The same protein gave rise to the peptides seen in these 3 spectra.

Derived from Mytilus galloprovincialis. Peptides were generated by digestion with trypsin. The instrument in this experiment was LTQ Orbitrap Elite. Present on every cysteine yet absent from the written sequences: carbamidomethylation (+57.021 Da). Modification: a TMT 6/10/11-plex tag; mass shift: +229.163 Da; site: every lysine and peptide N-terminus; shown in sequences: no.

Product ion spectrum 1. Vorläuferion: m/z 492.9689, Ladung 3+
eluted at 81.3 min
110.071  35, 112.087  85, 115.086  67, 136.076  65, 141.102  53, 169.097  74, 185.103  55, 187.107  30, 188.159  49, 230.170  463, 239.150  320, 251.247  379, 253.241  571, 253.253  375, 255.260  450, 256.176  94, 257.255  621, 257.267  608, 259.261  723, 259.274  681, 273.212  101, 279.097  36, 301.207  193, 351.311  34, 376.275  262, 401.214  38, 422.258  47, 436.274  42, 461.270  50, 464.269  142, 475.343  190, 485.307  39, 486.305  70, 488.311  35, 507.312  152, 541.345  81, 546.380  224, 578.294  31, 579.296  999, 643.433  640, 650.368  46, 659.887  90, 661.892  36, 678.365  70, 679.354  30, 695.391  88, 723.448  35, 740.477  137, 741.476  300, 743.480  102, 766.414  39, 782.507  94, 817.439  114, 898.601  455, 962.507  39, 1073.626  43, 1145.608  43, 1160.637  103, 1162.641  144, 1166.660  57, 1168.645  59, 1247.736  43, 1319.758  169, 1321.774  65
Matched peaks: 376.28 is y(1) +K | 475.34 is y(2) +V | 546.38 is y(3) +A | 643.43 is y(4) +P | 898.60 is y(6) +VR | 507.31 is y(7)++ +D | 301.21 is b(1) +A | 464.27 is b(2) +Y | 579.30 is b(3) +D | 678.37 is b(4) +V | 782.51 is y(5)-NH3 | 817.44 is b(5)-NH3 | 273.21 is a(1) | 436.27 is a(2) | 650.37 is a(4) | 112.09 is R-NH3 immonium | 136.08 is Y immonium | 230.17 is cleaved tag
Best candidate: AYDVRPAVK
Probability: 99%

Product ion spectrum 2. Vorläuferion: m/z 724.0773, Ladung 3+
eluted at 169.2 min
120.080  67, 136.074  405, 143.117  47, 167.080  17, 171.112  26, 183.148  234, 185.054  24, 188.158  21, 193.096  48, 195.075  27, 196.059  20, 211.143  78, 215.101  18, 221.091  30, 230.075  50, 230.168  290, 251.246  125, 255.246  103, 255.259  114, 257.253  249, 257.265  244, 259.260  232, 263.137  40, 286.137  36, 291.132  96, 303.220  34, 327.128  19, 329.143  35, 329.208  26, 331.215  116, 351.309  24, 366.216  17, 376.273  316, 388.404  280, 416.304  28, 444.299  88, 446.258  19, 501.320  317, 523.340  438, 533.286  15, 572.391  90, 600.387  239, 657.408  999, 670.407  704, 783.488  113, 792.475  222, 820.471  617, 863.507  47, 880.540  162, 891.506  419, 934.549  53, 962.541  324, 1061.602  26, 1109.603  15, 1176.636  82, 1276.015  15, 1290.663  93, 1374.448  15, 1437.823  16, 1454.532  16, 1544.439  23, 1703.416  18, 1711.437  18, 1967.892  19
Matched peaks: 376.27 is y(1) +K | 523.34 is y(2) +F | 670.41 is y(3) +F | 783.49 is y(4) +I | 880.54 is y(5) +P | 1109.60 is y(7) +DN | 331.22 is b(1) +T | 444.30 is b(2) +L | 501.32 is b(3) +G | 600.39 is b(4) +V | 657.41 is b(5) +G | 820.47 is b(6) +Y | 891.51 is b(7) +A | 962.54 is b(8) +A | 1061.60 is b(9) +V | 1176.64 is b(10) +D | 303.22 is a(1) | 416.30 is a(2) | 572.39 is a(4) | 792.48 is a(6) | 863.51 is a(7) | 934.55 is a(8) | 143.12 is internal-LG-CO | 171.11 is internal-LG | 183.15 is internal-PI-CO | 193.10 is internal-GY-CO | 211.14 is internal-PI | 215.10 is internal-VD | 221.09 is internal-GY | 230.08 is internal-DN | 286.14 is internal-AVD | 327.13 is internal-DNP | 329.14 is internal-VDN | 120.08 is F immonium | 136.07 is Y immonium | 230.17 is cleaved tag
Best candidate: TLGVGYAAVDNPIFFK
Probability: 99%

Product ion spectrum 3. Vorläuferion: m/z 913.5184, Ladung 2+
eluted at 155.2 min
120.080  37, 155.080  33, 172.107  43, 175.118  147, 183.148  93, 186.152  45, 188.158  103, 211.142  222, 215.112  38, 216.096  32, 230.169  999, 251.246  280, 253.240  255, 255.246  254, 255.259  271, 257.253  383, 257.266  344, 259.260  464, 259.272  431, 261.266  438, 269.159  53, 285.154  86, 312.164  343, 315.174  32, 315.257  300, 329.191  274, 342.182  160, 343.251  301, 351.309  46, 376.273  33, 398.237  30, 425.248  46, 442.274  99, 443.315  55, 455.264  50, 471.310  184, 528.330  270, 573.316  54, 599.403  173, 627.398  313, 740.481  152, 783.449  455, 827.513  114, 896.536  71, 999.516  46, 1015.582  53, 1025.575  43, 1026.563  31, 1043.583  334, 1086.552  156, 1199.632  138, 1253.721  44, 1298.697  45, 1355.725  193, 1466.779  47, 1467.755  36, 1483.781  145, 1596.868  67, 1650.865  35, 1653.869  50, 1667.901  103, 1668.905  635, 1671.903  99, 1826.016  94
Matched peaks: 175.12 is y(1) +R | 329.19 is y(3) +PG | 442.27 is y(4) +L | 573.32 is y(5) +M | 783.45 is y(7) +PL | 999.52 is y(9) +SE | 1086.55 is y(10) +S | 1199.63 is y(11) +L | 1298.70 is y(12) +V | 1355.73 is y(13) +G | 1483.78 is y(14) +Q | 343.25 is b(1) +L | 471.31 is b(2) +Q | 528.33 is b(3) +G | 627.40 is b(4) +V | 740.48 is b(5) +L | 827.51 is b(6) +S | 1043.58 is b(8) +SE | 1253.72 is b(10) +PL | 215.11 is y(2)-NH3 | 312.16 is y(3)-NH3 | 425.25 is y(4)-NH3 | 896.54 is b(7)-H2O | 1025.58 is b(8)-H2O | 1026.56 is b(8)-NH3 | 315.26 is a(1) | 443.32 is a(2) | 599.40 is a(4) | 1826.02 is prec | 155.08 is internal-PG | 183.15 is internal-PL-CO | 211.14 is internal-PL | 285.15 is internal-QGV | 342.18 is internal-PLM | 398.24 is internal-QGVL | 455.26 is internal-PLML | 230.17 is cleaved tag
Best candidate: LQGVLSSEPLMLPGR
Probability: 99%

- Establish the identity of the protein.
  NAD(P) transhydrogenase, mitochondrial (MGAL_10B079845, A0A8B6HSX3).

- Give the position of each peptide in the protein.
  AYDVRPAVK (244-252), LQGVLSSEPLMLPGR (744-758), TLGVGYAAVDNPIFFK (1025-1040).

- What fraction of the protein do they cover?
  Coverage 4% (40/1068 residues).